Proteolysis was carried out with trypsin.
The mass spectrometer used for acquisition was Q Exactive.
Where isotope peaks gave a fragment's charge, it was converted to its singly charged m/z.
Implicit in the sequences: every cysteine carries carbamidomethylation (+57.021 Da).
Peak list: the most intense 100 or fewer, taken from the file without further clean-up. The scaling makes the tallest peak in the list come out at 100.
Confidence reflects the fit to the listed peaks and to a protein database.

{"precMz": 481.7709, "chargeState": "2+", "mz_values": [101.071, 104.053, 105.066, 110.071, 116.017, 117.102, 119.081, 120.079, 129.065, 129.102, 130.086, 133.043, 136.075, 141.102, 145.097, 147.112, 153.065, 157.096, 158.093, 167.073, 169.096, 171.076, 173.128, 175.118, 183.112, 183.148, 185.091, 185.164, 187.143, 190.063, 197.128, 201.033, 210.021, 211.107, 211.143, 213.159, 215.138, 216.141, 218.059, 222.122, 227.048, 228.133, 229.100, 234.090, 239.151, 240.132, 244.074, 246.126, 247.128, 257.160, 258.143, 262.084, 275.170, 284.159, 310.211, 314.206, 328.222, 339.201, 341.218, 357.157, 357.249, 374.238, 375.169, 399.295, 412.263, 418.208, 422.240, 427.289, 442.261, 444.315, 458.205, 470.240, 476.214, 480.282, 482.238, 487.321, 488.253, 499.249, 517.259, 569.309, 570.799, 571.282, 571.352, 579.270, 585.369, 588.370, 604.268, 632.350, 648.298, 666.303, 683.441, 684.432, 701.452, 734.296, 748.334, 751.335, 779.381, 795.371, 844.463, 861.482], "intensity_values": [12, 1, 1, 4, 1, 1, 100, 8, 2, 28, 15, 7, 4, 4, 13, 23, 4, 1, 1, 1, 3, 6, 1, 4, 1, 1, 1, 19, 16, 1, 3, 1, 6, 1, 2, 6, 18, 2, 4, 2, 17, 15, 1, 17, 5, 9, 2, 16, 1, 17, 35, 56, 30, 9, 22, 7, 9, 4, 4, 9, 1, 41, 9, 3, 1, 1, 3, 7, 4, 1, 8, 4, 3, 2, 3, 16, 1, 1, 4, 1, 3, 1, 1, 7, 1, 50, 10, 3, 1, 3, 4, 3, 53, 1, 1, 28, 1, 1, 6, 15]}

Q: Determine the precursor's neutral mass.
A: 961.527 Da, which is the difference m/z − 1.00728 multiplied by 2.

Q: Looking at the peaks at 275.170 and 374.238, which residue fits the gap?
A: It works out to 99.068, which fits valine (V) (residue mass 99.068).

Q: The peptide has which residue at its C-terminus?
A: K, that is, lysine.

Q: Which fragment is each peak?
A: 147.112 -> y1 +K, 275.170 -> y2 +Q, 374.238 -> y3 +V, 487.321 -> y4 +I, 588.370 -> y5 +T, 701.452 -> y6 +L, 861.482 -> y7 +C, 262.084 -> b2 +TC, 375.169 -> b3 +L, 476.214 -> b4 +T, 129.102 -> y1-H2O, 130.086 -> y1-NH3, 257.160 -> y2-H2O, 258.143 -> y2-NH3, 683.441 -> y6-H2O, 684.432 -> y6-NH3, 844.463 -> y7-NH3, 422.240 -> y7-H2O++, 244.074 -> b2-H2O, 357.157 -> b3-H2O, 458.205 -> b4-H2O, 571.282 -> b5-H2O, 234.090 -> a2, 185.164 -> int IV-CO, 187.143 -> int LT-CO, 197.128 -> int LT-H2O, 213.159 -> int IV, 215.138 -> int LT, 228.133 -> int VQ, 310.211 -> int LTI-H2O, 314.206 -> int TIV, 328.222 -> int LTI, 341.218 -> int IVQ, 427.289 -> int LTIV, 442.261 -> int TIVQ, 488.253 -> int CLTI, 101.071 -> Q immonium, 133.043 -> C(cam) immonium, 216.141 -> int LT 13C

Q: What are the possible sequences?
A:
1) TCLTIVQK - 99%

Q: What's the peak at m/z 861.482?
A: The signal at m/z 861.482 is annotated y7: the last 7 residues (CLTIVQK), charge 1+.

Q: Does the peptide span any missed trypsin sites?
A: It has none.

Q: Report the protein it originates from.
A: Granulysin (GNLY, P22749), residues 68 to 75.

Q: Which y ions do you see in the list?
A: y1, y2, y3, y4, y5, y6 and y7.